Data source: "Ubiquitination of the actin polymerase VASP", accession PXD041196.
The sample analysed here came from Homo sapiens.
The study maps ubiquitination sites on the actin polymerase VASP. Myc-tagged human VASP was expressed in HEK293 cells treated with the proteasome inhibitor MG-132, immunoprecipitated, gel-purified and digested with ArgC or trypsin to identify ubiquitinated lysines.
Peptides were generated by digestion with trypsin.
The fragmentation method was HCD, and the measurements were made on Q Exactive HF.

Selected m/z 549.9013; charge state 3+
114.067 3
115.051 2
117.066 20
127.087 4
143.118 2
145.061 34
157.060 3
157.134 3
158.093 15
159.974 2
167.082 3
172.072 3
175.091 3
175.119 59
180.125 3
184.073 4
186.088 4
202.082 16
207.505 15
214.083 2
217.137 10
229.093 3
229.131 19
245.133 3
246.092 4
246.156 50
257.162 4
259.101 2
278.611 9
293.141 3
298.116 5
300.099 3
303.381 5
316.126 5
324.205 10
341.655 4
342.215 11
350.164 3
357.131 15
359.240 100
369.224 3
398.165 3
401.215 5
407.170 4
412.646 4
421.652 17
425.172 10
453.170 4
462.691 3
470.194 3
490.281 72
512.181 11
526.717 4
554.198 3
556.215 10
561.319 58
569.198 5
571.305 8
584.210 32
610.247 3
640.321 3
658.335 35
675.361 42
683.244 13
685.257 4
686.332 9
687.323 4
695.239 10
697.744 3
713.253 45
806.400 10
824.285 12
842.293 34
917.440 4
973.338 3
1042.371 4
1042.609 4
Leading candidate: SGGGGLMEEMNAMLAR with an aluminium ion in place of three protons (+23.958 Da); the site is not settled - fairly high
Source protein: Vasodilator-stimulated phosphoprotein (VASP, P50552) | Protein positions: 258-273 | Organism: Homo sapiens | Measured neutral mass: 1646.682 Da
Peak labels:
359.240 y3
490.281 y4
175.119 y1
561.319 y5
246.156 y2
713.253 b8
675.361 y6
658.335 y6-NH3
145.061 b2
842.293 b9
117.066 a2
229.131 y2-NH3
202.082 b3
158.093 y1-NH3
824.285 b9-H2O
342.215 y3-NH3
695.239 b8-H2O
806.400 y7
217.137 internal LM-CO
316.126 b5
298.116 b5-H2O
186.088 internal NA
246.092 internal MN
685.257 a8
917.440 y8-H2O
184.073 b3-H2O
245.133 internal LM
172.072 internal GGG
610.247 y10 2+
229.093 internal GGGG
973.338 b10
180.125 y3 2+
115.051 internal GG
259.101 b4